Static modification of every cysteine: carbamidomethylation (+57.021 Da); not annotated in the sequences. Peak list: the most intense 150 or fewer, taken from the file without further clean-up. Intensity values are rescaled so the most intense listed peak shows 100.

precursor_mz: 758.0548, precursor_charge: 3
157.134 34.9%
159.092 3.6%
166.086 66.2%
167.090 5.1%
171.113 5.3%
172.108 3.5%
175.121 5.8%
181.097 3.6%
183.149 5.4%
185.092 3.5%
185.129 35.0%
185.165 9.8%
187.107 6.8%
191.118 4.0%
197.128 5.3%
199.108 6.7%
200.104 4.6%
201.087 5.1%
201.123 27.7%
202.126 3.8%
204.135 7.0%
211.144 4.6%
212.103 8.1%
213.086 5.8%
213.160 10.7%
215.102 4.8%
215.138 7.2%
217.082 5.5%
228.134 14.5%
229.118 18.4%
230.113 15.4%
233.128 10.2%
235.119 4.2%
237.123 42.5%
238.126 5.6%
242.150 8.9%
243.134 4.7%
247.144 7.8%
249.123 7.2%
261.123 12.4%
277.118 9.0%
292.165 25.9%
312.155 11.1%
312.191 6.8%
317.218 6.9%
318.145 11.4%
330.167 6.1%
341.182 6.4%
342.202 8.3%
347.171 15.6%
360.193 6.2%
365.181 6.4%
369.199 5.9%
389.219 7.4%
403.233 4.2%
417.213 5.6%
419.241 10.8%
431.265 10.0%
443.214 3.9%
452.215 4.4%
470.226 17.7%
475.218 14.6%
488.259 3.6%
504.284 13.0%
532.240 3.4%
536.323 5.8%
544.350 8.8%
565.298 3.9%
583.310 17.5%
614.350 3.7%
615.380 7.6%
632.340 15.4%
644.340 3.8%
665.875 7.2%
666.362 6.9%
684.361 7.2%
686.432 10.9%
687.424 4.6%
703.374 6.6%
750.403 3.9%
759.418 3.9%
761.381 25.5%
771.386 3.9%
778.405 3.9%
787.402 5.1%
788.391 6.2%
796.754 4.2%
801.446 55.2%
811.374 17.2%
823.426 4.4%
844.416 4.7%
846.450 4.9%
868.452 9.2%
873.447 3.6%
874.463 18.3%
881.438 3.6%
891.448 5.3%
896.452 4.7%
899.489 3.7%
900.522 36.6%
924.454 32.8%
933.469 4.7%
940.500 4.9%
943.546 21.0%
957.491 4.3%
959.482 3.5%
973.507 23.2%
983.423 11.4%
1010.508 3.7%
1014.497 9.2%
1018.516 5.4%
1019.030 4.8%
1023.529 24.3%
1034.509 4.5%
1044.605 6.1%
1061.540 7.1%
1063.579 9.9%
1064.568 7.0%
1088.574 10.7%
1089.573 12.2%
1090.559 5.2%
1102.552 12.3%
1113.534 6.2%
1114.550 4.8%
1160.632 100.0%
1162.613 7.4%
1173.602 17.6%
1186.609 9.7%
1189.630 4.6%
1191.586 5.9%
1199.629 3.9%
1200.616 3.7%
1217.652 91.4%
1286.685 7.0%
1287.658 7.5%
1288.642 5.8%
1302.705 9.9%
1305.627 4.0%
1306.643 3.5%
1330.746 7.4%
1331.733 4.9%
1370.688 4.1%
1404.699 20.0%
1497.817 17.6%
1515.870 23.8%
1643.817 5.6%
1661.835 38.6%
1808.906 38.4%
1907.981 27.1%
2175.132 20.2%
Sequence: YKPTAAEITSENVKEFVQAF (99%)
Molecular formula: C104H158N24O33
Calculated monoisotopic mass: 2271.1423 Da
Error: +0.1 ppm
Matched intensity: 26%
Protein match: Protein disulfide-isomerase (NEMVEDRAFT_v1g118540, A7SHH5)
Species: Nematostella vectensis
Termini: one end was not made by the enzyme
Stretches of unproven order: Y1-K2, T4-A6, S10-E11, K14-E15
Assigned peaks: y1 (166.086) | y1 M+1 (167.090) | y2 (237.123) | y2 M+1 (238.126) | b2 (292.165) | internal-PTAA (341.182) | y3-H2O (347.171) | y3 (365.181) | b3 (389.219) | internal-PTAAE (470.226) | b9++ (488.259) | internal-VKEF (504.284) | internal-PTAAEI (583.310) | b6 (632.340) | b7 (761.381) | y7 (868.452) | b8 (874.463) | b16-NH3++ (896.452) | y17-H2O++ (933.469) | b18++ (1018.516) | b11 (1191.586) | b12 (1305.627) | b13 (1404.699) | b15-H2O (1643.817) | b15 (1661.835) | b16 (1808.906) | b17 (1907.981)

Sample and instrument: The specimen is from Nematostella vectensis. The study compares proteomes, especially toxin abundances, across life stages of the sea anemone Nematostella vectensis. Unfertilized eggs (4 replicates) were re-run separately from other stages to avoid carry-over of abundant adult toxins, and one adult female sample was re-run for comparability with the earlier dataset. The digesting enzyme was trypsin. Instrument = Q Exactive. Fragments with a clear isotope pattern were recalculated as singly charged ions.